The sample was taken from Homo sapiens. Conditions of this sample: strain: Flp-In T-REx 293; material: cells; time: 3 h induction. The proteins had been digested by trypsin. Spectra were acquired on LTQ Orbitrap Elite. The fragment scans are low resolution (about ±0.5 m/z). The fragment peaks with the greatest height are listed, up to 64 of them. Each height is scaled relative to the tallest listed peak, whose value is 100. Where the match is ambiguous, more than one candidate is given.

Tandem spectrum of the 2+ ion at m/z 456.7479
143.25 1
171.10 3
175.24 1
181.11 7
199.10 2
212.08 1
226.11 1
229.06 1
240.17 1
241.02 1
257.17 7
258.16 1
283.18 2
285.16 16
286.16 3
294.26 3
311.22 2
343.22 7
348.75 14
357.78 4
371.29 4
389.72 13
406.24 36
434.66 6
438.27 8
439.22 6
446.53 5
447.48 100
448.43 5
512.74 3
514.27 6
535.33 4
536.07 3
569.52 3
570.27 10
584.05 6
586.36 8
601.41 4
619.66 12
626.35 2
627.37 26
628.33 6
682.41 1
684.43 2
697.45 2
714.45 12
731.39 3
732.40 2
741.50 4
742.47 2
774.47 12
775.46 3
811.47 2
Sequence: TPQEYLR(+6) (high)
Calculated mass: 911.4808 Da
Precursor mass error: +0.5 ppm
Intensity explained: 49%
Peak annotations: 447.48 = prec-H2O++, 406.24 = y(6)++, 348.75 = y(5)-H2O++, 714.45 = y(5), 586.36 = y(4), 438.27 = b(4)-H2O, 357.78 = y(5)++, 601.41 = b(5)-H2O, 294.26 = y(2), 171.10 = a(2), 199.10 = b(2), 697.45 = y(5)-NH3